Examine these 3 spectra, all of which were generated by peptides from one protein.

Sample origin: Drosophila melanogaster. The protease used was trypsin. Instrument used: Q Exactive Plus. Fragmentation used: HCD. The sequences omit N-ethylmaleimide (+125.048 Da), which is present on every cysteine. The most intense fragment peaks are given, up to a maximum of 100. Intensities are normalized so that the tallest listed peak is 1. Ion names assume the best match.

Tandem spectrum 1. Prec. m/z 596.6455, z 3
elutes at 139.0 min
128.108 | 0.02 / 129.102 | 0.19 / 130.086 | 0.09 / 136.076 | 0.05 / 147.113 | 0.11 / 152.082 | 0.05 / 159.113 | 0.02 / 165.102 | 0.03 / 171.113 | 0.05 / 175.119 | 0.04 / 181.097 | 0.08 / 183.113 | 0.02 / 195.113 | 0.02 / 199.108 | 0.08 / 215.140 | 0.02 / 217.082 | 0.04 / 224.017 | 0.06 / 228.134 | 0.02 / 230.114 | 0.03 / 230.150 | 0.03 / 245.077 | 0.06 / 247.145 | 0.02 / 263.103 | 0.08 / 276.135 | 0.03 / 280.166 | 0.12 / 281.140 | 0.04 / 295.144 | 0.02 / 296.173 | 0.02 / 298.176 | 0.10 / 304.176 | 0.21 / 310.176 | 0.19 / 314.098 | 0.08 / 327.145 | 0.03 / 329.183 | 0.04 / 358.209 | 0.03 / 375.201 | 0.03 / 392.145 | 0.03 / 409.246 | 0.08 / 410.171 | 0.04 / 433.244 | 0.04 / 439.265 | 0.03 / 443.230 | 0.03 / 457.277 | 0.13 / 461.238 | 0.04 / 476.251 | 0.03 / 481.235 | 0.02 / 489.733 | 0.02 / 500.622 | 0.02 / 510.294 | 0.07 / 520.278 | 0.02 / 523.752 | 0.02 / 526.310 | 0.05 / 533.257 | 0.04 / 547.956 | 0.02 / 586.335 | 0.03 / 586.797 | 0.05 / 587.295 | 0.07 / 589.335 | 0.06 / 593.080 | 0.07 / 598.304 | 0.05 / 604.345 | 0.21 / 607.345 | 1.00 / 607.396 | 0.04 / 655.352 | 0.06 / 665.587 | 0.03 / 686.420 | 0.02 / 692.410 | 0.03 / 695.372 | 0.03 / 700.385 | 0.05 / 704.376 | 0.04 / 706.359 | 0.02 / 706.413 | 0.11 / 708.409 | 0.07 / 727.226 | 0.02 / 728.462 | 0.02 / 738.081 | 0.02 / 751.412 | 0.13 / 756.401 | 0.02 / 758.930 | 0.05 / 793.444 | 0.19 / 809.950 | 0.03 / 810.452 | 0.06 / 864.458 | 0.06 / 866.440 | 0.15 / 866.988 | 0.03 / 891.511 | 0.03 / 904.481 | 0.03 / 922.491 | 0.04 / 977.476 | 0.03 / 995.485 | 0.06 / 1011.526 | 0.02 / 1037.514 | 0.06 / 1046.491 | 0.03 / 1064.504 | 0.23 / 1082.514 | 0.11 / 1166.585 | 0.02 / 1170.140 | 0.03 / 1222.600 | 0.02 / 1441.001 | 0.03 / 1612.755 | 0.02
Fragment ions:
  147.11 y1+ +K
  310.18 y2+ +Y
  409.25 y3+ +V
  510.29 y4+ +T
  607.35 y5+ +P
  304.18 y5++
  706.41 y6+ +V
  793.44 y7+ +S
  922.49 y8+ +E
  1037.51 y9+ +D
  230.15 b2+ +KT
  358.21 b3+ +Q
  457.28 b4+ +V
  604.35 b5+ +F
  751.41 b6+ +F
  866.44 b7+ +D
  995.49 b8+ +E
  1082.51 b9+ +S
  129.10 y1-H2O+
  130.09 y1-NH3+
  589.34 y5-H2O+
  904.48 y8-H2O+
  439.27 b4-H2O+
  586.34 b5-H2O+
  977.48 b8-H2O+
  489.73 b8-NH3++
  1064.50 b9-H2O+
  171.11 internal PT-CO
  181.10 internal PT-H2O
  199.11 internal PT
  217.08 internal ES
  228.13 internal QV
  230.11 internal TQ
  245.08 internal DE
  247.15 internal VF
  263.10 internal FD
  280.17 internal VPT-H2O
  295.14 internal FF
  298.18 internal VPT
  329.18 internal TQV
  375.20 internal QVF
  392.15 internal FDE
  410.17 internal FFD
  461.24 internal PTVY
  476.25 internal TQVF
  136.08 Y immonium
Best match: KTQVFFDESVPTVYK
ID confidence: 0.99

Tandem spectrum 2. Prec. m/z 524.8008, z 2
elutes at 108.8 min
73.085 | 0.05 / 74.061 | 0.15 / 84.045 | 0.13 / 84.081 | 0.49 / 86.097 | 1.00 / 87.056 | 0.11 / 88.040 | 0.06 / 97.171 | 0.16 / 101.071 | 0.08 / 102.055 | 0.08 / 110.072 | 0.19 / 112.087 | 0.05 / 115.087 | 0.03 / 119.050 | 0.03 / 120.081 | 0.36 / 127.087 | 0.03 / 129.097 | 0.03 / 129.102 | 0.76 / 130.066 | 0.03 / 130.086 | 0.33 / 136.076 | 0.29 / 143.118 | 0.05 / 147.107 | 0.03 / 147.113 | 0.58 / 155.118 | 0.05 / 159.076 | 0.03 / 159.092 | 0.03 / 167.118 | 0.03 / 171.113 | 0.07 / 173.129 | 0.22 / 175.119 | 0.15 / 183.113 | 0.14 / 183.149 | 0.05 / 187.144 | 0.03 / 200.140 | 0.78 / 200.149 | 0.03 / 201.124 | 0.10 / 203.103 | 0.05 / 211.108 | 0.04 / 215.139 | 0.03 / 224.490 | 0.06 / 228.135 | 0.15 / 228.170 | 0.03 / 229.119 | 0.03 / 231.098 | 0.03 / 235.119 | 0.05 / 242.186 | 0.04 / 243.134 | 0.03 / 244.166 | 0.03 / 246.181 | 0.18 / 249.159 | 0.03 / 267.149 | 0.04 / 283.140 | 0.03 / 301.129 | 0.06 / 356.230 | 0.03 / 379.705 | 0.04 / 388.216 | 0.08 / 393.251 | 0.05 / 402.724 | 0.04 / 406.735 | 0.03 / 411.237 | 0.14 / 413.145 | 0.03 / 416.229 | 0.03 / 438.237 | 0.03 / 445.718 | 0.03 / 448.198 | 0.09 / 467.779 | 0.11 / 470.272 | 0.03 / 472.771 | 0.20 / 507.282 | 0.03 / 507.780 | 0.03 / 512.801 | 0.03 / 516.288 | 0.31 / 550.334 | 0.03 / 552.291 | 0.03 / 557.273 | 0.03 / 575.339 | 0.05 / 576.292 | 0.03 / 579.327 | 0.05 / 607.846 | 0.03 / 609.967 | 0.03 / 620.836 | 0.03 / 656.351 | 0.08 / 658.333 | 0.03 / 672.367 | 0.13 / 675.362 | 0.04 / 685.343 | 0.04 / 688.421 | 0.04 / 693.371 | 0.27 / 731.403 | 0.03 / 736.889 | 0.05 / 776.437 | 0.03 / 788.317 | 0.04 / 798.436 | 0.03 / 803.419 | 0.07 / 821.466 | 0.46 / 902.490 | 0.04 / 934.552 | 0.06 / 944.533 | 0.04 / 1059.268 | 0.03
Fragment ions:
  147.11 y1+ +K
  246.18 y2+ +V
  393.25 y3+ +F
  579.33 y4+ +W
  693.37 y5+ +N
  821.47 y6+ +K
  411.24 y6++
  934.55 y7+ +L
  467.78 y7++
  228.14 b2+ +NL
  356.23 b3+ +K
  470.27 b4+ +N
  656.35 b5+ +W
  803.42 b6+ +F
  902.49 b7+ +V
  129.10 y1-H2O+
  130.09 y1-NH3+
  228.17 y2-H2O+
  402.72 y6-NH3++
  211.11 b2-NH3+
  87.06 a1+
  200.14 a2+
  516.29 precursor-NH3++
  242.19 internal LK
  301.13 internal NW
  448.20 internal NWF
  576.29 internal KNWF
  84.08 K-NH3 immonium
  86.10 L/I immonium
  120.08 F immonium
  159.09 W immonium
Best match: NLKNWFVK
ID confidence: 0.99

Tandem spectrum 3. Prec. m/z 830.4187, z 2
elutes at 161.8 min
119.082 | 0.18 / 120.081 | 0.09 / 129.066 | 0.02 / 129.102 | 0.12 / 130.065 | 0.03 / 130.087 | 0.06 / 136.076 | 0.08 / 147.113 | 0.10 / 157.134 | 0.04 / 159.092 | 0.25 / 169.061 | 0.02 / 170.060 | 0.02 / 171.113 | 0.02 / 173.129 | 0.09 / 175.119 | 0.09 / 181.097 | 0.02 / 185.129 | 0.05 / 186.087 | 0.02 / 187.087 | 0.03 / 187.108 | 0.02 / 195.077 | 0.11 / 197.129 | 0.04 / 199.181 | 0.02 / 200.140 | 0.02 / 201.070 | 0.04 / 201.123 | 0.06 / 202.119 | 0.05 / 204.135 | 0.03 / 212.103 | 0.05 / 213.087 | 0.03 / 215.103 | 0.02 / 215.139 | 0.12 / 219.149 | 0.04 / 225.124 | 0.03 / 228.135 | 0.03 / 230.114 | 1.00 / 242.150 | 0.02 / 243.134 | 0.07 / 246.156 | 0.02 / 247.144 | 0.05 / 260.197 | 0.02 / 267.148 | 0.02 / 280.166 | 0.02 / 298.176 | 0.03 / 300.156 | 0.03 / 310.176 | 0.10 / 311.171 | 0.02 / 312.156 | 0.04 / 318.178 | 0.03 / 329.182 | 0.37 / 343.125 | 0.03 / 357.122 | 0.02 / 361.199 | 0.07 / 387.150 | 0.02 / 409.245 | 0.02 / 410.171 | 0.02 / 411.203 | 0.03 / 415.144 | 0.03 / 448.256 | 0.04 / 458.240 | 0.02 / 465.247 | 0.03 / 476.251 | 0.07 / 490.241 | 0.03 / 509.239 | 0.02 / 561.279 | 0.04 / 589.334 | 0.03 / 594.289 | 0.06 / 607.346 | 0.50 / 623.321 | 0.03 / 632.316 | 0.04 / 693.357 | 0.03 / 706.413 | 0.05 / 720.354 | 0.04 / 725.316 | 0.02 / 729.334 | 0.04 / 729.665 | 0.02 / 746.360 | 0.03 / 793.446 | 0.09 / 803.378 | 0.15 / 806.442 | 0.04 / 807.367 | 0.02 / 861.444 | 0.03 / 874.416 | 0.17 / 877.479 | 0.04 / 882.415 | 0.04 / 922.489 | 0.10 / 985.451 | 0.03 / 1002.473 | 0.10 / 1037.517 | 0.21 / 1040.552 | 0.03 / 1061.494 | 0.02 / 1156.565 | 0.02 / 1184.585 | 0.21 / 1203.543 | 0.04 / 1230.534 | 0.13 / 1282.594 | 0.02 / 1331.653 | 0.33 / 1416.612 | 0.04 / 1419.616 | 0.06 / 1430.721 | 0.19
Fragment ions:
  147.11 y1+ +K
  310.18 y2+ +Y
  409.25 y3+ +V
  607.35 y5+ +PT
  706.41 y6+ +V
  793.45 y7+ +S
  922.49 y8+ +E
  1037.52 y9+ +D
  1184.59 y10+ +F
  1331.65 y11+ +F
  1430.72 y12+ +V
  230.11 b2+ +TQ
  329.18 b3+ +V
  476.25 b4+ +F
  623.32 b5+ +F
  129.10 y1-H2O+
  130.09 y1-NH3+
  589.33 y5-H2O+
  212.10 b2-H2O+
  213.09 b2-NH3+
  311.17 b3-H2O+
  312.16 b3-NH3+
  458.24 b4-H2O+
  202.12 a2+
  448.26 a4+
  173.13 internal TV-CO
  187.11 internal SV
  197.13 internal VP
  200.14 internal QV-CO
  201.12 internal TV
  219.15 internal VF-CO
  228.14 internal QV
  247.14 internal VF
  280.17 internal VPT-H2O
  298.18 internal VPT
  410.17 internal FFD
  509.24 internal VFFD
  120.08 F immonium
  136.08 Y immonium
Best match: TQVFFDESVPTVYK
ID confidence: 0.99

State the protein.
V-type proton ATPase subunit a (Vha100-1, Q9XZ10).

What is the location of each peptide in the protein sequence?
KTQVFFDESVPTVYK (134-148), TQVFFDESVPTVYK (135-148), NLKNWFVK (314-321).

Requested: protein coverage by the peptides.
23 out of 855 residues (3%).